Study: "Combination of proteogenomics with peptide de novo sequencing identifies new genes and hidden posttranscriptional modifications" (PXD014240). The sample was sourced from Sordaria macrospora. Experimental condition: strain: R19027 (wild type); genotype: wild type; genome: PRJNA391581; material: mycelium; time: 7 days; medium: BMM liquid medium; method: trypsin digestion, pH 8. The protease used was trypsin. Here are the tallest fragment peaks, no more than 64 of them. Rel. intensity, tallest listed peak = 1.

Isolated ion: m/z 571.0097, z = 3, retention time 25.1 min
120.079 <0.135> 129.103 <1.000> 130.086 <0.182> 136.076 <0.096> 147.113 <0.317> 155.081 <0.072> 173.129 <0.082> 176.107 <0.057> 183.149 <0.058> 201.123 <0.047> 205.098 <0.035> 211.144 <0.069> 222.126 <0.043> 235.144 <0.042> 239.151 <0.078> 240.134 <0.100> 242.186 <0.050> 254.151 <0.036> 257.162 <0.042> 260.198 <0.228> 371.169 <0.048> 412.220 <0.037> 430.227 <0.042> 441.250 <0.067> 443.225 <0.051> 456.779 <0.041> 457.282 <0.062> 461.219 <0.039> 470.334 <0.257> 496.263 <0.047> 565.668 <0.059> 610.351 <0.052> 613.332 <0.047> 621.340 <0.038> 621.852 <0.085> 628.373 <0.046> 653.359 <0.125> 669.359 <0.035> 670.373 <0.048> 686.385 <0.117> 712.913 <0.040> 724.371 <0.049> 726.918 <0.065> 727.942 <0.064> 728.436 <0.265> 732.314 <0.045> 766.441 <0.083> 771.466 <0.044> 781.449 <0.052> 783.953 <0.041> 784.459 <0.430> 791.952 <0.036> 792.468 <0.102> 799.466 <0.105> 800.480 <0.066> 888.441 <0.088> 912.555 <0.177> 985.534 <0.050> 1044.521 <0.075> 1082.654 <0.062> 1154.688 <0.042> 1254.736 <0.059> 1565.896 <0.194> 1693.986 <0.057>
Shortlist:
  KQSLTAGIKGQEPIIK (confidence 99%)
Formula: C76H135N21O23
Error: +1.9 ppm
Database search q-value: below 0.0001
Protein match: Nuclear movement protein nudC (SMACR_05775, A0A8S8ZL94)
Protein positions: 61-76
Protein's organism: Sordaria macrospora
Order taken from the database: S3-L4, T5-A6, G10-E12, P13-I14
Labelled peaks:
ion	m/z
b2-H2O^2	120.079
y1-H2O	129.103
y1-NH3	130.086
y1	147.113
internal-SL-CO	173.129
internal-PI-CO	183.149
internal-SL	201.123
internal-PI	211.144
b2-H2O	239.151
b2-NH3	240.134
y2-H2O	242.186
b2	257.162
y2	260.198
internal-QSLT	430.227
internal-KGQE	443.225
y8^2	456.779
b4	457.282
y4	470.334
b12^2	621.340
b7-NH3	669.359
b7	686.385
y14^2	727.942
y7-H2O	766.441
b8-H2O	781.449
y7	784.459
y15^2	791.952
b8	799.466
y8	912.555
y10	1082.654
y12	1254.736
y15-NH3	1565.896